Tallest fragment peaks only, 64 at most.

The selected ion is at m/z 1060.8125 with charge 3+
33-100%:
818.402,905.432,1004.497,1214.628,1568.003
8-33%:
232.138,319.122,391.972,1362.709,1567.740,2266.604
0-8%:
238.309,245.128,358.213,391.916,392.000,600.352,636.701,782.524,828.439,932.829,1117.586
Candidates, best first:
- C(+57.02)WFDDGFMHYYSPIFPIVSPSSVTDGR (confidence 60%)
Identified fragments:
ion	m/z
y12	1214.628
y8	818.402
y9	905.432
y10	1004.497
y2	232.138
a2	319.122
y11	1117.586
int FP	245.128
int PIF	358.213

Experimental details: The specimen is from Schistosoma mansoni. Sample conditions: material: esophageal fragment; time: adult, 45 days after mouse infection. The proteins had been digested by trypsin.